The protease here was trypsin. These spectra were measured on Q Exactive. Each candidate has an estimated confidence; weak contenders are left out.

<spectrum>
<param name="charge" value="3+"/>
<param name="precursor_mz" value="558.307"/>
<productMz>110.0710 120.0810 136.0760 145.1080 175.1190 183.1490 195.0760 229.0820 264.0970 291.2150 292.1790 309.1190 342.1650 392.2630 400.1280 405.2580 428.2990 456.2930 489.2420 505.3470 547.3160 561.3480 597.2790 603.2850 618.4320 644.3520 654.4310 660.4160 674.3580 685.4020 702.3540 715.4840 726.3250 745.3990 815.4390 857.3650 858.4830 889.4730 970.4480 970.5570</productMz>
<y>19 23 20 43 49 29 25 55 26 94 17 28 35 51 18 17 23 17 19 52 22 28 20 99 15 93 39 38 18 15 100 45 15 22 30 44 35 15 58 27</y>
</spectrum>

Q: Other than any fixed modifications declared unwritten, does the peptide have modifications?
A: Yes. Modification list: an iTRAQ 4-plex tag on the N-terminus.

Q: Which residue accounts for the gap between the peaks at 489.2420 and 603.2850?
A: Taking the difference yields 114.0430, in agreement with asparagine (N), residue mass 114.0429.

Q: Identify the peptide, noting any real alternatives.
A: {"[iTRAQ4plex]-TNENVILTPGPAFR": "99%"}

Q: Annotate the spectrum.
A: {"imm(F)": 120.08, "cleaved tag": 145.11, "y1": 175.12, "b3": 489.24, "b4": 603.29, "y6": 644.35, "a5": 674.36, "b5": 702.35, "y7": 745.40, "b6": 815.44, "y8": 858.48}

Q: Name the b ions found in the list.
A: b3, b4, b5 and b6.

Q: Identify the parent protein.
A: Cytosolic 5'-nucleotidase 1B (Nt5c1b, Q91YE9), residues 302 to 315.